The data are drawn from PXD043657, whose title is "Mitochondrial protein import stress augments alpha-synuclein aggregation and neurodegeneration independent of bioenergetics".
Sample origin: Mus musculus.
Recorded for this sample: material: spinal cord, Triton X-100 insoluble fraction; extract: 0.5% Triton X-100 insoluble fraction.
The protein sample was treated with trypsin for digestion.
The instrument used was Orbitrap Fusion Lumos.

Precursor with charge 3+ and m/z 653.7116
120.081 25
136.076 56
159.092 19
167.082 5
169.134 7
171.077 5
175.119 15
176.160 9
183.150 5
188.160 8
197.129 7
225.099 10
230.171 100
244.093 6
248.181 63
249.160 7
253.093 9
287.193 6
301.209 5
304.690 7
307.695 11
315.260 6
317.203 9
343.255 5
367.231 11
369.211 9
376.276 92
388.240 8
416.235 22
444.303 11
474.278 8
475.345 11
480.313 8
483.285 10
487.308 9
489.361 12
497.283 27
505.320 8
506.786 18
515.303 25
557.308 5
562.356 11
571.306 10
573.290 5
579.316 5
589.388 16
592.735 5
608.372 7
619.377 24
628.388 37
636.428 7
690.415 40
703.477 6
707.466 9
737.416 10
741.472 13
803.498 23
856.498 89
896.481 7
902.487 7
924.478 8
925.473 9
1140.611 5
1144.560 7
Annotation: 376.276 y1; 562.356 y2; 619.377 y3; 690.415 y4; 803.498 y5; 287.193 b1; 416.235 b2; 515.303 b3; 628.388 b4; 741.472 b5; 856.498 b6; 497.283 b7++; 388.240 a2; 487.308 a3; 225.099 internal DH-CO; 253.093 internal DH; 136.076 immonium Y; 159.092 immonium W; 230.171 tag ion
Interpretation: (tmt)-GEVLLDHYIAGWK(tmt) (prob. 99%)
Modifications: a TMT 6/10/11-plex tag on the N-terminus and a TMT 6/10/11-plex tag on K13 | Chemical formula: C87[13C]8H145N19[15N]2O23 | Calculated mass: 1958.1031 Da | Error: +5.0 ppm | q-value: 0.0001 | Source protein: Ceramide-1-phosphate transfer protein (Cptp, Q8BS40) | Position in protein: 25-37 | Precursor neutral mass: 1958.113 Da | Stretches of unproven order: none